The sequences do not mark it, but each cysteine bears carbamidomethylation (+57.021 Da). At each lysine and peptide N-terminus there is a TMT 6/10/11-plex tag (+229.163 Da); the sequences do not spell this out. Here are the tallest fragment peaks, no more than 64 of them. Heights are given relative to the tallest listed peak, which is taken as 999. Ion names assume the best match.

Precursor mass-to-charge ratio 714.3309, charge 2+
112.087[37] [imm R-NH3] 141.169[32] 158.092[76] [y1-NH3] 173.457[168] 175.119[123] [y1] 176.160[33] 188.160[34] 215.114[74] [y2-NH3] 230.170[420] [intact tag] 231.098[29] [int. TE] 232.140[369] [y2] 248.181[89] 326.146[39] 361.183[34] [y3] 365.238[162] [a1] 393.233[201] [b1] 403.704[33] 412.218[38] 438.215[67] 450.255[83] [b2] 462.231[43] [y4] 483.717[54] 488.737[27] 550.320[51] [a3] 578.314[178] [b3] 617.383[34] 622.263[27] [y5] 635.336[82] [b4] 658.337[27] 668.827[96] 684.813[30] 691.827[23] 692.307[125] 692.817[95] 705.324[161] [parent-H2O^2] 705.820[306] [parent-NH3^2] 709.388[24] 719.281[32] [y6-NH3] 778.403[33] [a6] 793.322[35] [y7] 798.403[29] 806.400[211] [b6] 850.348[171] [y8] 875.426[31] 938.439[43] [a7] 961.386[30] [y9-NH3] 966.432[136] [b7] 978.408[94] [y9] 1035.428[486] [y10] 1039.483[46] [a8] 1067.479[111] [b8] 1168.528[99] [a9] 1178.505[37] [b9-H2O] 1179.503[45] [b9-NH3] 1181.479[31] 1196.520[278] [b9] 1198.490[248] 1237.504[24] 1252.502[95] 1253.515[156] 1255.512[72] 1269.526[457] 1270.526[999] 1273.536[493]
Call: YGQGGNCTEGR
Match probability: 99%
Other possibilities: none
Elemental formula: C54[13C]4H91N18[15N]O21S | Calculated monoisotopic mass: 1426.6462 Da | Mass error: +0.7 ppm | Share of listed intensity explained: 54% | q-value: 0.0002 | Protein: Secernin-3 (SCRN3, Q0VDG4) | Residues: 137-147 | Precursor neutral mass: 1426.647 Da

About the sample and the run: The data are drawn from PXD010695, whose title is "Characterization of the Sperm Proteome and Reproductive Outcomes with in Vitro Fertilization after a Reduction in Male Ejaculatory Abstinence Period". Taxon: Homo sapiens. Conditions of this sample: material: sperm from semen; clinical group: normal. Proteolysis was carried out with trypsin. Note that the data were acquired on Orbitrap Fusion with HCD fragmentation.